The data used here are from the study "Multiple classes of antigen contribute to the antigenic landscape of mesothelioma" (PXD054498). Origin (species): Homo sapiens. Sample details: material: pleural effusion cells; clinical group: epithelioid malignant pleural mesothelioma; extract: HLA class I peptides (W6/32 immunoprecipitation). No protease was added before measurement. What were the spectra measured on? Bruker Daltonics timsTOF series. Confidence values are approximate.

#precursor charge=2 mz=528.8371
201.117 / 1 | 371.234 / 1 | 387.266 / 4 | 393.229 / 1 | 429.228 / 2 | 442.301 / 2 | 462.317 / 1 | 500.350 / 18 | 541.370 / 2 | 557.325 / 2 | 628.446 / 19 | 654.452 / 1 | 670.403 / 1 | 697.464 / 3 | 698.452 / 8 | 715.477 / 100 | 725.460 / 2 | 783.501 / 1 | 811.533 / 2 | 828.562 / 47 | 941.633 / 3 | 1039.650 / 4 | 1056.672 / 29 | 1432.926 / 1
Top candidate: DLISKLLVR
Match probability: 99%
Could also be: none close
Precursor error: -10.1 ppm; Intensity explained: 95%; Backbone bonds with an ion: 7 of 8; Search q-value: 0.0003; Observed mass: 1055.660 Da; Residues the ladder does not order: V8-R9
Ion assignments: 201.117 a2+ | 387.266 y3+ | 429.228 b4+ | 442.301 int(LISK) | 462.317 y8-H2O++ | 500.350 y4+ | 557.325 b5+ | 628.446 y5+ | 670.403 b6+ | 697.464 y6-H2O+ | 698.452 y6-NH3+ | 715.477 y6+ | 783.501 b7+ | 811.533 y7-NH3+ | 828.562 y7+ | 941.633 y8+ | 1056.672 precursor+